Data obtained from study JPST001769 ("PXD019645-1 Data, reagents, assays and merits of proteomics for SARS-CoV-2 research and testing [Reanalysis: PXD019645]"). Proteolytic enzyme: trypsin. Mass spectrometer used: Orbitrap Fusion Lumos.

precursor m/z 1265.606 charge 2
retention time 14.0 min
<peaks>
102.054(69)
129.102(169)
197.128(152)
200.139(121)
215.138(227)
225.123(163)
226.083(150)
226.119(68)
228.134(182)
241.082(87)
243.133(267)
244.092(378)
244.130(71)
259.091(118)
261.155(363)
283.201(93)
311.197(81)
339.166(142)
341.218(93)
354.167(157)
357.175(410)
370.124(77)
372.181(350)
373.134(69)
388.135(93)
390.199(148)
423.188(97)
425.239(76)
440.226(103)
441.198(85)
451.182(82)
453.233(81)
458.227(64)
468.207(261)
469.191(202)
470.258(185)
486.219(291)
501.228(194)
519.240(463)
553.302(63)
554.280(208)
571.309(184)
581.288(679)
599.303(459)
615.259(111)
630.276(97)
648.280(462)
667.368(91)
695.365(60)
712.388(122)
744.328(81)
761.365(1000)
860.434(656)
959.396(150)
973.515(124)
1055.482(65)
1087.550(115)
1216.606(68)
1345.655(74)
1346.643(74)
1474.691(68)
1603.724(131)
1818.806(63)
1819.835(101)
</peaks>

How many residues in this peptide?
21 residues.

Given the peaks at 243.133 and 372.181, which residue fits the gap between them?
That is a gap of 129.048, so it matches glutamate (E) (residue mass 129.043).

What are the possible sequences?
- ELENLLSQEEEENIVLEEENK [99%]

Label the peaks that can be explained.
| m/z | ion |
|---|---|
| 261.155 | y2+ |
| 390.199 | y3+ |
| 519.240 | y4+ |
| 648.280 | y5+ |
| 761.365 | y6+ |
| 860.434 | y7+ |
| 973.515 | y8+ |
| 1087.550 | y9+ |
| 1216.606 | y10+ |
| 1345.655 | y11+ |
| 1474.691 | y12+ |
| 1603.724 | y13+ |
| 1818.806 | y15+ |
| 243.133 | b2+ |
| 372.181 | b3+ |
| 486.219 | b4+ |
| 599.303 | b5+ |
| 712.388 | b6+ |
| 129.102 | y1-H2O+ |
| 244.130 | y2-NH3+ |
| 501.228 | y4-H2O+ |
| 630.276 | y5-H2O+ |
| 225.123 | b2-H2O+ |
| 354.167 | b3-H2O+ |
| 468.207 | b4-H2O+ |
| 469.191 | b4-NH3+ |
| 581.288 | b5-H2O+ |
| 695.365 | b6-NH3+ |
| 102.054 | a1+ |
| 215.138 | a2+ |
| 458.227 | a4+ |
| 571.309 | a5+ |
| 200.139 | internal NL-CO |
| 226.083 | internal EN-H2O |
| 228.134 | internal NL |
| 241.082 | internal EE-H2O |
| 244.092 | internal EN |
| 259.091 | internal EE |
| 339.166 | internal LEN-H2O |
| 341.218 | internal NLL |
| 357.175 | internal LEN |
| 370.124 | internal EEE-H2O |
| 373.134 | internal EEN |
| 388.135 | internal EEE |
| 470.258 | internal LENL |

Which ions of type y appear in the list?
y2, y3, y4, y5, y6, y7, y8, y9, y10, y11, y12, y13 and y15.